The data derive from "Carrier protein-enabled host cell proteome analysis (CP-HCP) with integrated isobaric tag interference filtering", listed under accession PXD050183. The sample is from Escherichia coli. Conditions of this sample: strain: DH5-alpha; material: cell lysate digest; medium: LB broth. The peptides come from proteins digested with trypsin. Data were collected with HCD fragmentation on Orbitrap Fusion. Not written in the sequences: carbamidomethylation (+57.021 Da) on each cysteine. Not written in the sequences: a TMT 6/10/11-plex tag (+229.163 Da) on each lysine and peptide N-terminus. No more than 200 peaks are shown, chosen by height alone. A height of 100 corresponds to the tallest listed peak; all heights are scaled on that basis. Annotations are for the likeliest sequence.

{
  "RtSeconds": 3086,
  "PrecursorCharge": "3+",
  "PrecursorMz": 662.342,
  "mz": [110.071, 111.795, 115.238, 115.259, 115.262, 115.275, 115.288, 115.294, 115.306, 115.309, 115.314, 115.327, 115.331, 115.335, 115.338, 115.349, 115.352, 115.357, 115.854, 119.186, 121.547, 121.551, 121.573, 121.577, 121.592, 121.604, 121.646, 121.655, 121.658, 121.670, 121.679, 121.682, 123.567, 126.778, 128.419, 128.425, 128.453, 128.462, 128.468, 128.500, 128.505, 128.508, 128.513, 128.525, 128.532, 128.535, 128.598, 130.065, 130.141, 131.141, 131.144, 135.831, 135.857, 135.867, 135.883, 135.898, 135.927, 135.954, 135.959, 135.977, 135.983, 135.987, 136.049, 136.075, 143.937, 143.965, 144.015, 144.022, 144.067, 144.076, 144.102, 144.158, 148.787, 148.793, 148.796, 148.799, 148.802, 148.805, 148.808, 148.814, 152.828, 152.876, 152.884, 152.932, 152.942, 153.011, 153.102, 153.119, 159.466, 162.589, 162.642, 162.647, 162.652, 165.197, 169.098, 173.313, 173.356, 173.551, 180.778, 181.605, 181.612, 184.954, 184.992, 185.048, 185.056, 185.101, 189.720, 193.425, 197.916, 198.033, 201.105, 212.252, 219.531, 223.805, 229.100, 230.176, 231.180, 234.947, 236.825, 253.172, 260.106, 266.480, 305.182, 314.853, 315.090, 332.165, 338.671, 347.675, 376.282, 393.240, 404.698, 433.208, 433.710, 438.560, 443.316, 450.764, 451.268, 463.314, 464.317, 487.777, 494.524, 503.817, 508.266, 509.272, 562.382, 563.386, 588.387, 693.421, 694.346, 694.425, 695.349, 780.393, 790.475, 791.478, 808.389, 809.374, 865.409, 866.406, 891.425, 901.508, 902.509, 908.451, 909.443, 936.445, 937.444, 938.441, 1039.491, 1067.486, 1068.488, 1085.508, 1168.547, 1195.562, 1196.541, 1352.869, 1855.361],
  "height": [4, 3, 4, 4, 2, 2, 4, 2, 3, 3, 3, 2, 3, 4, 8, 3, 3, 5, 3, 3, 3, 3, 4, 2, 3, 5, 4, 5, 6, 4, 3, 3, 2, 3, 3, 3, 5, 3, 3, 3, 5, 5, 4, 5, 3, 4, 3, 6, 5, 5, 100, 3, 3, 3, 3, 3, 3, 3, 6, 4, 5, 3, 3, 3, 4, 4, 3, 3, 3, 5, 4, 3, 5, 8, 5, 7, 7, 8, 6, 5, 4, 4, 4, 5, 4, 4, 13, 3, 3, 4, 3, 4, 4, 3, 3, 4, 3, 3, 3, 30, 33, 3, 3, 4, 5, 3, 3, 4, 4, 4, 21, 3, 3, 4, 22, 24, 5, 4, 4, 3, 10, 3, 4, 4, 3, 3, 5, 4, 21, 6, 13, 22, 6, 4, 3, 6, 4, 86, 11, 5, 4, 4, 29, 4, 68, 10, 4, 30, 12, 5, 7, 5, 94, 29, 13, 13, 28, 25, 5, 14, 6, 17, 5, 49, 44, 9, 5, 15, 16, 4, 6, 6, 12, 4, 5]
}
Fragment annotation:
ion	m/z
tag reporter	131.144
y5	790.475
y2	463.314
y3	562.382
b6	936.445
b6 M+1	937.444
y4	693.421
y5 M+1	791.478
b2	508.266
b5	865.409
b5 M+1	866.406
y1	376.282
a6	908.451
b7 M+1	1068.488
b7	1067.486
y6-NH3	901.508
b4	808.389
b3	694.346
y2 M+1	464.317
y3 M+1	563.386
b6 M+2	938.441
b3 M+1	695.349
y6-NH3 M+1	902.509
b1	393.240
b8	1195.562
y6-H2O++	450.764
tag reporter	131.141
tag reporter	130.141
a7	1039.491
y4 M+1	694.425
a4	780.393
b2 M+1	509.272
y6-H2O++ M+1	451.268
immonium Y	136.075
Best candidate: YDWNGAMQPMVSK
Confidence: confident
Modified residues: only the fixed ones | Molecular formula: C83[13C]8H139N19[15N]2O24S2 | Theoretical neutral mass: 1983.9952 Da | Matched intensity: 52% | Backbone bonds with an ion: 12 of 12 | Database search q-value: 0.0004 | Protein match: Penicillin-binding protein activator LpoB (lpoB, P0AB39) | Taxon: Escherichia coli | Measured neutral mass: 1984.004 Da | Stretches of unproven order: none